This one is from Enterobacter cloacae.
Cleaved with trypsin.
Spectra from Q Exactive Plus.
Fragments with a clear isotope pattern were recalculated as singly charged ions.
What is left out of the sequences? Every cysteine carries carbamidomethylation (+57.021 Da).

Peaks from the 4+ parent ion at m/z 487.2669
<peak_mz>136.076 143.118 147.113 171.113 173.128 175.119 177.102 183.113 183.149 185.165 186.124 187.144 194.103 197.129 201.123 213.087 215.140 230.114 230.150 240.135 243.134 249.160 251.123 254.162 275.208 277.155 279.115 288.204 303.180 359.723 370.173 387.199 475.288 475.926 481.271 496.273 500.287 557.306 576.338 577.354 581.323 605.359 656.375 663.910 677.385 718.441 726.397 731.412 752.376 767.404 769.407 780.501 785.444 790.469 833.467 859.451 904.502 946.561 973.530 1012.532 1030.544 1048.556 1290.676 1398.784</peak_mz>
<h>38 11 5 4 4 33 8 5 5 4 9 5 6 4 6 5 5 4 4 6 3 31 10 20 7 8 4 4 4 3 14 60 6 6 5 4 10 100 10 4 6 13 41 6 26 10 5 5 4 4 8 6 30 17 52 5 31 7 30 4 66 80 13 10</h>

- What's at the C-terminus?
  R, arginine.

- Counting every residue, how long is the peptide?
  18 amino acid residues.

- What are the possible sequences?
  RPHTLIDASGLEVGLPDR
Estimated confidence: 0.99
Alternative assignments: none

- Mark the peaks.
  - internal GL-CO, 143.12
- internal GL, 171.11
- y1, 175.12
- internal TL-CO, 187.14
- y3²⁺, 194.10
- internal TL-H2O, 197.13
- internal PD, 213.09
- internal TL, 215.14
- internal LE, 243.13
- b2, 254.16
- b5²⁺, 303.18
- b6²⁺, 359.72
- y3-NH3, 370.17
- y3, 387.20
- b9²⁺, 496.27
- y4, 500.29
- y5, 557.31
- b11²⁺, 581.32
- b5, 605.36
- y6, 656.38
- b6, 718.44
- y7-H2O, 767.40
- y15-H2O²⁺, 769.41
- b7, 833.47
- b8, 904.50
- b9-H2O, 973.53
- b10-H2O, 1030.54
- b10, 1048.56
- b12, 1290.68

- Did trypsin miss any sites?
  The peptide contains none.

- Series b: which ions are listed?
  b2, b5, b6, b7, b8, b9, b10, b11 and b12.